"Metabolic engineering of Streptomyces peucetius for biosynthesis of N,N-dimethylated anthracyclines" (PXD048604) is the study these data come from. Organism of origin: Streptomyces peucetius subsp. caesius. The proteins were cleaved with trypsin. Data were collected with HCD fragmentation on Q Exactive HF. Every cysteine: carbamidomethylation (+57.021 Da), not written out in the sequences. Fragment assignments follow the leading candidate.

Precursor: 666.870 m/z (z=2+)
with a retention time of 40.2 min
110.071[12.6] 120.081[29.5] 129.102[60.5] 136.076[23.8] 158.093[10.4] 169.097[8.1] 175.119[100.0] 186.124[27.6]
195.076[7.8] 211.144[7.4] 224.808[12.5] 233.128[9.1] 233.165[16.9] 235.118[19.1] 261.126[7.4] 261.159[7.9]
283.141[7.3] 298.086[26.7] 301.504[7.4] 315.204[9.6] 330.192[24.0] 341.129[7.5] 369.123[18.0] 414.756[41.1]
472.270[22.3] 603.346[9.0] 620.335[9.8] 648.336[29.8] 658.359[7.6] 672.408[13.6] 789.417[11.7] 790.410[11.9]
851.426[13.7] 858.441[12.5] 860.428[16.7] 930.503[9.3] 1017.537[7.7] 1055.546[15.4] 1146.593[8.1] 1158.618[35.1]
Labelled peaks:
175.119  y1
414.756  y7²⁺
1158.618  b10
120.081  imm F
472.270  y8²⁺
233.165  a2
1055.546  y9-NH3
672.408  y6
158.093  y1-NH3
930.503  b8
261.159  b2
658.359  precursor-NH3²⁺
Putative peptide: LFEDRGVILDR (confidence 99%)
Mods: none
Explained intensity: 42%
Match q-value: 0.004
Species: Streptomyces peucetius
Precursor neutral mass: 1331.725 Da